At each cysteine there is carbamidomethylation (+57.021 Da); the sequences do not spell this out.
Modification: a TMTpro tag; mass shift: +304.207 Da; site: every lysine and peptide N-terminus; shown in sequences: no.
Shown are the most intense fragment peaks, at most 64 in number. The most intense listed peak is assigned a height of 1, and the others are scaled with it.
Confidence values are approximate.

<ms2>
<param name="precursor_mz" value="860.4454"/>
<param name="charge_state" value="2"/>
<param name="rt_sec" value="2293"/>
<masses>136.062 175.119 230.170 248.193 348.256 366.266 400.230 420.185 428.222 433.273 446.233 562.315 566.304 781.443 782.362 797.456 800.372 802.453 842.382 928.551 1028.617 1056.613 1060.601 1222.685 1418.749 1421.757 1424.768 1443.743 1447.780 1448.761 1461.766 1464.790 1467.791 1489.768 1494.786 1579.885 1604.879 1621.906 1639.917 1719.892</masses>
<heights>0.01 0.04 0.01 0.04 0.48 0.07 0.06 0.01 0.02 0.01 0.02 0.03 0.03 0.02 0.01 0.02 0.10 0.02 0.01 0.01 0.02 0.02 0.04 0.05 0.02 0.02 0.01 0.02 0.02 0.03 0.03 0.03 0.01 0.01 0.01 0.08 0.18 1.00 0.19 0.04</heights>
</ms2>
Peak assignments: 175.119 = y1 +R, 400.230 = y3 +PQ, 433.273 = b1 +Q, 562.315 = b2 +E, 928.551 = b5 +PLR, 1056.613 = b6 +Q, 566.304 = y5-98, 1060.601 = y9-98, 1222.685 = b8-98, 1028.617 = a6, 1719.892 = p
Proposed peptide: QEPLRQPS[Phospho]PQR, probability 90%
Mods: phosphorylation on S8; Mass error: -1.6 ppm; Share of listed intensity explained: 12%; Cleavages seen: 6 of 10; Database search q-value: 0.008; Protein: Neuroligin-3 (Nlgn3, Q62889); Protein positions: 738-748; Species: Rattus norvegicus; Measured neutral mass: 1718.876 Da

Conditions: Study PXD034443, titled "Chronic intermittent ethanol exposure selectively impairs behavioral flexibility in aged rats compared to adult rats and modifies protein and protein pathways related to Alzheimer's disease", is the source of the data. The sample originates from Rattus norvegicus. Conditions of this sample: material: hippocampus; time: aged (70 weeks old at start); extract: phosphopeptide enrichment; tmt mix: ethanol gavage and water gavage rats; fraction: 5. Protease: trypsin. Data were collected on Q Exactive HF.